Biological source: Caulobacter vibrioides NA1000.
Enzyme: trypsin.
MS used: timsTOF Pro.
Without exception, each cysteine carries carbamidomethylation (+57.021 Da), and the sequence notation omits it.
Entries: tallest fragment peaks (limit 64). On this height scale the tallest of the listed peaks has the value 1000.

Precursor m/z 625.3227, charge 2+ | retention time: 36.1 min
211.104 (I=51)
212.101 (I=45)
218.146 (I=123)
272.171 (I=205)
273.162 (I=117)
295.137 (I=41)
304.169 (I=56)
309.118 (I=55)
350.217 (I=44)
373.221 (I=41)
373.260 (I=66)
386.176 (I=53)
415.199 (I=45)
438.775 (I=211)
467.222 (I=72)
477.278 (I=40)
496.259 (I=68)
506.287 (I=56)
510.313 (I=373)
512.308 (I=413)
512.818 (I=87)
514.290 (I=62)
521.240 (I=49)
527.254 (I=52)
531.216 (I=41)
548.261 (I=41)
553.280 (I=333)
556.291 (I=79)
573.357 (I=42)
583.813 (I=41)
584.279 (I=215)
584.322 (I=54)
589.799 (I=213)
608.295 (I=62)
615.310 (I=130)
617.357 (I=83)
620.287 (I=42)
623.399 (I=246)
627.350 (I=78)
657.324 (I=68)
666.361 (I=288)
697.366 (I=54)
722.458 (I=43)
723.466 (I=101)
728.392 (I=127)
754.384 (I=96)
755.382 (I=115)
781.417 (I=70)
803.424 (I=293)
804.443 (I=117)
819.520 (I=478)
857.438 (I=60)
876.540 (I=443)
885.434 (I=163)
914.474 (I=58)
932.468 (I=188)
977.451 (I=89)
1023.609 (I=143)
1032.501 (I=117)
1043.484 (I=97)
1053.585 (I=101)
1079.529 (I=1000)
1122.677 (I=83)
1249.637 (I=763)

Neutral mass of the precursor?
The neutral mass is 1248.631 Da, from (m/z − 1.00728) × 2.

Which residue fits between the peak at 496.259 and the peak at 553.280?
Spacing 57.021 -> glycine (G), residue mass 57.021.

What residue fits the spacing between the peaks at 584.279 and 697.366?
Peak-to-peak difference 113.087; matches leucine or isoleucine (L/I), residue mass 113.084.

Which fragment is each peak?
218.146,y2
496.259,y4
553.280,y5
666.361,y6
803.424,y7
932.468,y8
1079.529,y9
589.799,y10++
584.279,b5
697.366,b6
754.384,b7
885.434,b8
1032.501,b9
556.291,a5
857.438,a8
1249.637,precursor

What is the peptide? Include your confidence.
AVFEHLGMFAK (prob. 0.99)

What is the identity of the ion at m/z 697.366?
m/z: 697.366 | Ion: b6 | Description: the first 6 residues (AVFEHL), charge 1+